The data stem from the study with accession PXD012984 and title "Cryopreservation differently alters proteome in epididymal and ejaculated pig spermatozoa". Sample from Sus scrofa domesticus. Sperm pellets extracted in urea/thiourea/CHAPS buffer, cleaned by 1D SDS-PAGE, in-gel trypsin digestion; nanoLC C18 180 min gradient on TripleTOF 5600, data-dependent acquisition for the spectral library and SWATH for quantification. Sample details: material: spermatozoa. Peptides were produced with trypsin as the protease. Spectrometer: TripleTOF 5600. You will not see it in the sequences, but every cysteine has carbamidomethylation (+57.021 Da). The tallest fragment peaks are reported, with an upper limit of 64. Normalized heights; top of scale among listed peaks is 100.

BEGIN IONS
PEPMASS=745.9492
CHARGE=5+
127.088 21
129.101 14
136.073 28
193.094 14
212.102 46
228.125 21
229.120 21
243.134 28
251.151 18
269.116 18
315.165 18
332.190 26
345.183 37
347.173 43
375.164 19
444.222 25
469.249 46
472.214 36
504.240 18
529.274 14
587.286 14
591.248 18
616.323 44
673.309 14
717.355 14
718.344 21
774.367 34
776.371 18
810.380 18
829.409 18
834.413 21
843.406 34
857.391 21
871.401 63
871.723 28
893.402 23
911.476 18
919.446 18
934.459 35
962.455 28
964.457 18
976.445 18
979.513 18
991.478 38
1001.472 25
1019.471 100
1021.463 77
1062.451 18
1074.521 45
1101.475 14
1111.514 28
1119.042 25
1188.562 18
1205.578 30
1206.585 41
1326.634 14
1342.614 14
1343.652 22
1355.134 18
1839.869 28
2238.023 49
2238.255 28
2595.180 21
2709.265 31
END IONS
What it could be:
  TSRPSSTGSTGPPGGYPNGEGYYLHMESNKFHQGK (90%)
Elemental formula: C161H237N47O54S; Theoretical neutral mass: 3724.6965 Da; Bond coverage: 12 of 34; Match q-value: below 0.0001; Observed mass: 3724.710 Da; Order not fixed by the main ion series: T1-R3, P4-S5, S6-T7, S9-T10, P12-L24, E27-K30, Q33-K35
Assigned peaks: {"129.101": "y1-H2O", "136.073": "immonium Y", "212.102": "internal PGG", "315.165": "y3-NH3", "332.190": "y3", "345.183": "b3", "375.164": "internal YPN", "469.249": "y4", "472.214": "internal PPGGY", "529.274": "b5", "616.323": "y5", "717.355": "b7", "774.367": "b8", "843.406": "b9-H2O", "871.401": "b19-NH3(2+)", "934.459": "a10", "962.455": "b10", "991.478": "a11", "1001.472": "b11-H2O", "1019.471": "b11", "1074.521": "y9", "1188.562": "y10-NH3", "1205.578": "y10", "1206.585": "y10 13C", "1342.614": "y11"}